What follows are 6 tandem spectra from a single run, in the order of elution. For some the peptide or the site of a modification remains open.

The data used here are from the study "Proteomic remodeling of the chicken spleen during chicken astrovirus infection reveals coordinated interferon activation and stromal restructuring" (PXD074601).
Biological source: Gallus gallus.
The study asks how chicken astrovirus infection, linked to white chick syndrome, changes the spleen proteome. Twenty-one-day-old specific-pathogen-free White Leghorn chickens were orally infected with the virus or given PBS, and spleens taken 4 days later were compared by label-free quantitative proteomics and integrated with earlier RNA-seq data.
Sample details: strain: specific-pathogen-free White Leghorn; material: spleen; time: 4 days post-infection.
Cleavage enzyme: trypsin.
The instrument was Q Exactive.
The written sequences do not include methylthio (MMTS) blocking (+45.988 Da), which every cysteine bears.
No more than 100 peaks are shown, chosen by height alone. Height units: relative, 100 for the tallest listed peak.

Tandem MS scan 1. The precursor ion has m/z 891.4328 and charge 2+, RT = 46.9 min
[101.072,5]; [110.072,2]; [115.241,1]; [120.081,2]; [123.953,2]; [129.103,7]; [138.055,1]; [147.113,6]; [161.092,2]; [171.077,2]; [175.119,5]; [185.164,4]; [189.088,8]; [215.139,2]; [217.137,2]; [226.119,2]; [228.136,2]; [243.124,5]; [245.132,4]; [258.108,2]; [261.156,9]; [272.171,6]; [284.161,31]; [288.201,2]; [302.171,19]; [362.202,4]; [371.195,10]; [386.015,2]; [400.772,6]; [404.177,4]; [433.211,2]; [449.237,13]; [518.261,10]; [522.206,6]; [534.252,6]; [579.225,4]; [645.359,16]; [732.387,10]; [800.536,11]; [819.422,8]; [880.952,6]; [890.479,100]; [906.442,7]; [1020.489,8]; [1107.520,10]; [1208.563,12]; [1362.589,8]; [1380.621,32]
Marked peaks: 147.11 [y(1)]; 362.20 [y(4)]; 449.24 [y(5)]; 645.36 [y(7)]; 732.39 [y(8)]; 819.42 [y(9)]; 906.44 [y(10)]; 1020.49 [y(11)]; 1107.52 [y(12)]; 1208.56 [y(13)]; 1380.62 [y(15)]; 189.09 [b(2)]; 302.17 [b(3)]; 129.10 [y(1)-H2O]; 1362.59 [y(15)-H2O]; 171.08 [b(2)-H2O]; 284.16 [b(3)-H2O]; 161.09 [a(2)]; 371.20 [int. SSPV]
Rank 1: TSLVGDTSNSSSPVSSGAK with an M+1 precursor
Match confidence: 99%
Chemical formula: C71H121N21O32; Monoisotopic mass: 1779.8487 Da; Intensity explained: 50%; Bonds covered: 13 of 18; From protein: Microtubule actin crosslinking factor 1 (MACF1, A0A8V0Z4R2); Observed mass: 1780.851 Da (M+1 peak)

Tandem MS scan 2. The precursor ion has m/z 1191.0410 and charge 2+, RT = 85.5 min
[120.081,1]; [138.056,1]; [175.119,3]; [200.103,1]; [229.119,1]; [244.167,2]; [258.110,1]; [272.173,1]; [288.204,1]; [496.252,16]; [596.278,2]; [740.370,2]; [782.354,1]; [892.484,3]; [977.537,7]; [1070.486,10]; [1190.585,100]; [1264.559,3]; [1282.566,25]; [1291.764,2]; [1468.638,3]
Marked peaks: 175.12 [y(1)]; 288.20 [y(2)]; 740.37 [y(6)]; 1070.49 [y(10)]; 1282.57 [y(12)]; 1468.64 [y(14)]; 229.12 [b(2)]; 1264.56 [y(12)-H2O]; 596.28 [b(6)-NH3]; 782.35 [b(7)-NH3]; 200.10 [int. AQ]; 258.11 [int. DAA]
Rank 1: IDAAQNWLADPN[+0.9840]GGSEGEEHIR with an M+1 precursor
Match confidence: 85%
Chemical formula: C100H150N30O38; Monoisotopic mass: 2379.0727 Da; Intensity explained: 28%; Bonds covered: 7 of 21; From protein: Vinculin (VCL, P12003); Observed mass: 2380.067 Da (M+1 peak)

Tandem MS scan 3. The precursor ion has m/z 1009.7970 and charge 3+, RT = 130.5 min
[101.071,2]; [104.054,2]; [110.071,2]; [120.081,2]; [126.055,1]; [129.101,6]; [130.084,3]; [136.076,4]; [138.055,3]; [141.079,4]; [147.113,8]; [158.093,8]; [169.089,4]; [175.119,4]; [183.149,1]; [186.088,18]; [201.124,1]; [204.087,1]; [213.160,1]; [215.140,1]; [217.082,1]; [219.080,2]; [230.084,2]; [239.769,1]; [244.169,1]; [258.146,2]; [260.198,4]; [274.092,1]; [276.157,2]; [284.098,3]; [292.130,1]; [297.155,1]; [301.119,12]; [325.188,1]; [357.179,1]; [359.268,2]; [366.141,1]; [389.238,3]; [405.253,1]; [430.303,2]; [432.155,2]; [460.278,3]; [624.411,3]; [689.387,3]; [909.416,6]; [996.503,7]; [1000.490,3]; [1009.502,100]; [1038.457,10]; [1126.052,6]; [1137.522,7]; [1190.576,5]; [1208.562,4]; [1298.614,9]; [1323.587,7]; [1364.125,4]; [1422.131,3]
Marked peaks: 147.11 [y(1)]; 276.16 [y(2)]; 389.24 [y(3)]; 460.28 [y(4)]; 689.39 [y(6)]; 909.42 [y(8)]; 1038.46 [y(9)]; 1137.52 [y(10)]; 1208.56 [y(11)]; 1323.59 [y(12)]; 129.10 [y(1)-H2O]; 130.08 [y(1)-NH3]; 258.15 [y(2)-H2O]; 101.07 [imm. Q]; 104.05 [imm. M]
Rank 1: KAVIKN[+0.9840]ADMSEEMQQDAVECATQALEK
Match confidence: 60%
Lower-ranked matches: KAVIKNADMSEEMQ[+0.9840]QDAVECATQALEK (confidence 10%); KAVIKNADMSEEMQQ[+0.9840]DAVECATQALEK (confidence 10%); KAVIKNADMSEEMQQDAVECATQALEK with an M+1 precursor (confidence 5%)
A deamidated peptide is hard to tell from a heavier isotope of the unmodified one.
Observed mass: 3026.369 Da

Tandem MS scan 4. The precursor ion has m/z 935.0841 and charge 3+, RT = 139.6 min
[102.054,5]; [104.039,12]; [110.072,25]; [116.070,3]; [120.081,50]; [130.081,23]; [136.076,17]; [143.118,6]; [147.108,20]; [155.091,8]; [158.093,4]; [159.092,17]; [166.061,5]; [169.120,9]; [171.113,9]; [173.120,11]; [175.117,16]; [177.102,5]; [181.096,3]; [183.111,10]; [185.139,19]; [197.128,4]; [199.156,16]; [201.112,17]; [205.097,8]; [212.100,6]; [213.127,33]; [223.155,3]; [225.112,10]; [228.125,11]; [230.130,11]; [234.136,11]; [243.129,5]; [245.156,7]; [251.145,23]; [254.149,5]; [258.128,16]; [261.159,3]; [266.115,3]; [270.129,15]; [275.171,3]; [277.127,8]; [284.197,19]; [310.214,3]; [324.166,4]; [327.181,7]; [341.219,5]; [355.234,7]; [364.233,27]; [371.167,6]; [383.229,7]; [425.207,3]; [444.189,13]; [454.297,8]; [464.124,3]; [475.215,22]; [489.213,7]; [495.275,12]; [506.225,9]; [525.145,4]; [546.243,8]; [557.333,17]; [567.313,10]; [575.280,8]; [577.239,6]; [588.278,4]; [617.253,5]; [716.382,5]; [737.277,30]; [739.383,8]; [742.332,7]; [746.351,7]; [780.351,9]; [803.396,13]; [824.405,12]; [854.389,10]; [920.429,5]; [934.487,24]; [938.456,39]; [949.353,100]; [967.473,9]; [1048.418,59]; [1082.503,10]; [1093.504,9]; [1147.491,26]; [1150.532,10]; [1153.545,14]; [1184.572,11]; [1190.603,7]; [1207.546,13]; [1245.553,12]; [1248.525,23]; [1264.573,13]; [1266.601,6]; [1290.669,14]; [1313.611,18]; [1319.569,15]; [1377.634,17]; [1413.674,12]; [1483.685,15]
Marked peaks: 175.12 [y(1)]; 425.21 [y(3)]; 588.28 [y(4)]; 737.28 [y(5)]; 949.35 [y(7)]; 1048.42 [y(8)]; 1147.49 [y(9)]; 1248.53 [y(10)]; 1319.57 [y(11)]; 251.15 [b(2)]; 364.23 [b(3)]; 495.28 [b(4)]; 824.41 [b(7)]; 938.46 [b(8)]; 1150.53 [b(10)]; 1207.55 [b(11)]; 1483.69 [b(13)]; 742.33 [b(13)(2+)]; 158.09 [y(1)-NH3]; 920.43 [b(8)-H2O]; 967.47 [b(18)-NH3(2+)]; 223.16 [a(2)]; 177.10 [int. GF-CO]; 197.13 [int. VP]; 205.10 [int. GF]; 212.10 [int. NP]; 444.19 [int. PTMN]; 525.15 [int. PDCY]; 617.25 [int. PDGFEA]; 102.05 [imm. E]; 110.07 [imm. H]; 120.08 [imm. F]; 136.08 [imm. Y]
Rank 1: IHIMPTMNPDGFEATVVPDCYYSR with an M+1 precursor
Match confidence: 99%
Chemical formula: C123H184N30O37S4; Monoisotopic mass: 2801.2322 Da; Intensity explained: 46%; Bonds covered: 16 of 23; From protein: Carboxypeptidase M (CPM, E1C041); Observed mass: 2802.230 Da (M+1 peak)

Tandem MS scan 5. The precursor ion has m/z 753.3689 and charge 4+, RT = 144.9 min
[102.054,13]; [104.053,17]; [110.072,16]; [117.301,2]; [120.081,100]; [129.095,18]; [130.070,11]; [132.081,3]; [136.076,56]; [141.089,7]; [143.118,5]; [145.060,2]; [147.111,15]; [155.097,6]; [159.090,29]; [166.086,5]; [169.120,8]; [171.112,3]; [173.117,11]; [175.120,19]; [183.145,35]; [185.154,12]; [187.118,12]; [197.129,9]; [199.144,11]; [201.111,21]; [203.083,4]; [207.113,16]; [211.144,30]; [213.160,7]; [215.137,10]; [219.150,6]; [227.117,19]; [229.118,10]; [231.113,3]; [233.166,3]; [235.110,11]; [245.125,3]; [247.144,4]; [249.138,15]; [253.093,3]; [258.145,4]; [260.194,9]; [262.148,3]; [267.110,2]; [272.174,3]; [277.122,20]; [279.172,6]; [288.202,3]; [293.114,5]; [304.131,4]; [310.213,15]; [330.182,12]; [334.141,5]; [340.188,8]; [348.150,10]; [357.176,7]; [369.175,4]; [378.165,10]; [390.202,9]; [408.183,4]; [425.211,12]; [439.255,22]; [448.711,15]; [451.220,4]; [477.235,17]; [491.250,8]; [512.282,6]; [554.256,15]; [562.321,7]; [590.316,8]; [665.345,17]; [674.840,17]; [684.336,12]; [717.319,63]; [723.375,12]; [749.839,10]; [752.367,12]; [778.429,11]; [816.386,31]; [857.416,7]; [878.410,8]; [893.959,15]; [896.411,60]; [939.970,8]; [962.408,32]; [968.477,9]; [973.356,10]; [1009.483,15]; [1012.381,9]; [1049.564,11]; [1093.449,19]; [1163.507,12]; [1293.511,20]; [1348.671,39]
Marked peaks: 147.11 [y(1)]; 260.19 [y(2)]; 512.28 [y(4)]; 684.34 [y(6)]; 896.41 [y(8)]; 448.71 [y(8)(2+)]; 1009.48 [y(9)]; 1348.67 [y(12)]; 674.84 [y(12)(2+)]; 893.96 [y(16)(2+)]; 235.11 [b(2)]; 1012.38 [b(9)]; 878.41 [y(8)-H2O]; 304.13 [b(3)-H2O]; 207.11 [a(2)]; 310.21 [int. IVP]; 340.19 [int. PEI]; 439.26 [int. PIVE]; 665.35 [int. PIVEPE]; 102.05 [imm. E]; 110.07 [imm. H]; 136.08 [imm. Y]
Rank 1: YASICQQN[+0.9840]GIVPIVEPEILPDGDHDLK
Match confidence: 80%
Observed mass: 3009.446 Da

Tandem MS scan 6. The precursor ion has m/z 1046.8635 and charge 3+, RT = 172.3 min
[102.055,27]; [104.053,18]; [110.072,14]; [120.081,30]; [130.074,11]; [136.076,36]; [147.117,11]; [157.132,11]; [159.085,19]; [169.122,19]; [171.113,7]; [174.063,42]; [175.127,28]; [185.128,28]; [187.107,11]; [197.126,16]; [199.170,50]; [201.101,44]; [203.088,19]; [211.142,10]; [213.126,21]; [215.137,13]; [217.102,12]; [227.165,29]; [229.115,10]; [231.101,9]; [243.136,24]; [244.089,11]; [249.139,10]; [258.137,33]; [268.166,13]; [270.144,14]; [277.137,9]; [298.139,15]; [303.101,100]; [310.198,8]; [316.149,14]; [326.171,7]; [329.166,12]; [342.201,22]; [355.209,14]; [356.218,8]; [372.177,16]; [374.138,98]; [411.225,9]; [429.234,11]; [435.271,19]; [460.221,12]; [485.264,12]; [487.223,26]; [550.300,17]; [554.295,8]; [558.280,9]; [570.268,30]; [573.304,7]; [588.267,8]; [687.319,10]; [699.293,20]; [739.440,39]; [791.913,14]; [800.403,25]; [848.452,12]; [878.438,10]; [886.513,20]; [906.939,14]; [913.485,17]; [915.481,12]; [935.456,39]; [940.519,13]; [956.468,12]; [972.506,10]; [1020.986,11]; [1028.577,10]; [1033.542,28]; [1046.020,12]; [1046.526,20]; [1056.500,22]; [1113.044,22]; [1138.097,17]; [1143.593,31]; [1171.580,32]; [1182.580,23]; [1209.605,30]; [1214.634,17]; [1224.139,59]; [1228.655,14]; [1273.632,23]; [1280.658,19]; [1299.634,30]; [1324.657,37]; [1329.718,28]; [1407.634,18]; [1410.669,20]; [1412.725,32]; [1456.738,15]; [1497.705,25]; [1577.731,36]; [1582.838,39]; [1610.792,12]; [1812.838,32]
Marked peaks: 739.44 [y(6)]; 886.51 [y(7)]; 1182.58 [y(9)]; 1410.67 [y(11)]; 1497.71 [y(12)]; 1610.79 [y(13)]; 1812.84 [y(15)]; 906.94 [y(15)(2+)]; 956.47 [y(16)(2+)]; 1020.99 [y(17)(2+)]; 1056.50 [y(18)(2+)]; 1113.04 [y(19)(2+)]; 342.20 [b(3)]; 429.23 [b(4)]; 800.40 [b(7)]; 913.49 [b(8)]; 1412.73 [b(13)]; 411.23 [b(4)-H2O]; 1046.53 [prec(3+)]; 102.06 [imm. E]; 120.08 [imm. F]
Rank 1: LLDSLEELLAEVSDLSDLCFFPRPLEK with an M+1 precursor
Match confidence: 99%
Chemical formula: C141H225N31O45S2; Monoisotopic mass: 3136.5712 Da; Intensity explained: 21%; Bonds covered: 15 of 26; Observed mass: 3137.569 Da (M+1 peak)